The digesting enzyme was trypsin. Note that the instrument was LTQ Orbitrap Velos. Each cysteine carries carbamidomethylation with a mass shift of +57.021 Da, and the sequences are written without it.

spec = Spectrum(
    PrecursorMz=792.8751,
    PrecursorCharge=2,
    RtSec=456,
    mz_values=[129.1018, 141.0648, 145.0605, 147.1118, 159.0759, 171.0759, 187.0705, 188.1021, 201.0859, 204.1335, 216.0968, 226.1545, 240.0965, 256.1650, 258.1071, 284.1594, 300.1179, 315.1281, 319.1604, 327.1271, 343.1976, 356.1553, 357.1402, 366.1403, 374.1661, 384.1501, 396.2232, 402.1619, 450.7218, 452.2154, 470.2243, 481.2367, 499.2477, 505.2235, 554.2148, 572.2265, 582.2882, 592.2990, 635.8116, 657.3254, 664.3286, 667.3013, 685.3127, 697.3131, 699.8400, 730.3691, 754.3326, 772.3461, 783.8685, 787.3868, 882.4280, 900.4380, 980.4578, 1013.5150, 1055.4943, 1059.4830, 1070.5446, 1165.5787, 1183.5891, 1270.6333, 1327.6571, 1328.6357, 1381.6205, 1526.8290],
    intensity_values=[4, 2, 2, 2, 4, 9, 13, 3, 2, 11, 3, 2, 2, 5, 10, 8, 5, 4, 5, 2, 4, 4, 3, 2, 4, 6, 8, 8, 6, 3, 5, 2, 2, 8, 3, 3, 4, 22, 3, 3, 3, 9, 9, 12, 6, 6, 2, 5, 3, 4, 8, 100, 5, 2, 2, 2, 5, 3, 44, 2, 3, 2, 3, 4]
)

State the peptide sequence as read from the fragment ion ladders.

The precursor, m/z 792.8751 with charge state 2+, has neutral mass 1583.736 Da.

The y ladder begins at 19.018 (water plus a proton) and is read from the C-terminus:
y1 147.1118: +128.0940 = K
y2 204.1335: +57.0217 = G
y3 319.1604: +115.0269 = D
y? 505.2235: +186.0631 = a gap consistent with W, or A + D, or E + G
y? 730.3691: +225.1456 = a gap consistent with K + P
y? 787.3868: +57.0177 = G
y? 900.4380: +113.0512 = P(+15.99)
y? 1013.5150: +113.0770 = L/I
y? 1070.5446: +57.0296 = G
y? 1183.5891: +113.0445 = P(+15.99)
y? 1270.6333: +87.0442 = S
y? 1327.6571: +57.0238 = G
From the final y ion to the whole peptide (MH+): 257.09 = a gap consistent with C(+57.02) + P, or E + Q

b-ion series, N-terminus onward, starting at 1.007 (a proton):
b? 187.0705: +186.0632 = a gap consistent with W, or A + D, or E + G
b? 258.1071: +71.0366 = A
b? 315.1281: +57.0210 = G
b? 402.1619: +87.0338 = S
b? 572.2265: +170.0646 = an unread stretch
b? 685.3127: +113.0862 = L/I
b? 1381.6205: +696.3078 = an unread stretch
Difference between MH+ less water and the last b ion: 185.11 = a gap consistent with G + K

Sequence with mass gaps: (186.0632 Da)AGSP[Oxidation]GLP[Oxidation]G(225.1456 Da)(186.0631 Da)DGK. Any L could be I.

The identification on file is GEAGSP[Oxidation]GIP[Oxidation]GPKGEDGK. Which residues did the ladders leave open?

186.0632: GE, 186.064 by calculation
225.1456: PK, 225.148 by calculation
186.0631: GE, 186.064 by calculation
Its calculated mass is 1583.743 Da, and the precursor gives 1583.736.

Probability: 90%
Ions assigned:
147.1118	y1
204.1335	y2
319.1604	y3
505.2235	y5
730.3691	y7
787.3868	y8
900.4380	y9
450.7218	y9^2
1013.5150	y10
1070.5446	y11
1183.5891	y12
592.2990	y12^2
1270.6333	y13
635.8116	y13^2
1327.6571	y14
664.3286	y14^2
699.8400	y15^2
187.0705	b2
258.1071	b3
315.1281	b4
402.1619	b5
572.2265	b7
685.3127	b8
1381.6205	b15
129.1018	y1-H2O
882.4280	y9-H2O
1165.5787	y12-H2O
240.0965	b3-H2O
384.1501	b5-H2O
554.2148	b7-H2O
667.3013	b8-H2O
159.0759	a2
374.1661	a5
783.8685	precursor-H2O^2
145.0605	internal-GS
171.0759	internal-P[Oxidation]G
201.0859	internal-EA
216.0968	internal-AGS
226.1545	internal-PK
284.1594	internal-P[Oxidation]GI
396.2232	internal-P[Oxidation]GPK
582.2882	internal-P[Oxidation]GPKGE